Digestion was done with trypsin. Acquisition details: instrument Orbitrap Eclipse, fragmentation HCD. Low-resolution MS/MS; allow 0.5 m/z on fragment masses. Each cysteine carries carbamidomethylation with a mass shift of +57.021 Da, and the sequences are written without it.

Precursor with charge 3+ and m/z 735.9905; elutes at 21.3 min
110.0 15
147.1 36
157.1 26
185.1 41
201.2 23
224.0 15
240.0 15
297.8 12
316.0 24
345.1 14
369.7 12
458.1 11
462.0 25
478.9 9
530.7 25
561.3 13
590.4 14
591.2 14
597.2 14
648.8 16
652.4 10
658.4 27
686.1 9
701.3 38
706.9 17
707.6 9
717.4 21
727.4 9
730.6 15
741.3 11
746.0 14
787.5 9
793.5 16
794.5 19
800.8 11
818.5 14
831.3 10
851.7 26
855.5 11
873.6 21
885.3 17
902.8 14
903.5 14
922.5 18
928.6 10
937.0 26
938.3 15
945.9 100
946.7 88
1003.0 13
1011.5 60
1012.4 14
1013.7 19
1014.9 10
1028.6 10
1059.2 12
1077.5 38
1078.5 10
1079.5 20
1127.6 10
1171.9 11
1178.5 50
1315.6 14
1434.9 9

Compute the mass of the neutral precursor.
2204.950 Da = 3 × (m/z − 1.00728).

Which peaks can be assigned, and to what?
945.9 -> y(18) 2+; 1011.5 -> y(19) 2+; 1178.5 -> y(11); 185.1 -> b(2); 701.3 -> y(6)-H2O or y(20)-H2O 3+; 1077.5 -> y(10); 147.1 -> y(1); 658.4 -> y(12) 2+; 937.0 -> y(18)-H2O 2+; 157.1 -> a(2); 462.0 -> y(4); 316.0 -> b(3); 110.0 -> immonium H; 818.5 -> y(7); 902.8 -> y(17) 2+; 1315.6 -> y(12); 1078.5 -> y(10) M+1; 1028.6 -> b(10)

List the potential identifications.
SPMSTNSSVHTGSDVEQDAEK (confident, 99%)

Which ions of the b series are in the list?
b2, b3 and b10.

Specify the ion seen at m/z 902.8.
That peak, m/z 902.8, is y(17) 2+: the last 17 residues (TNSSVHTGSDVEQDAEK), charge 2+.

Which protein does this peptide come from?
MYND-type zinc finger-containing chromatin reader ZMYND8 (ZMYND8, Q9ULU4), residues 432 to 452.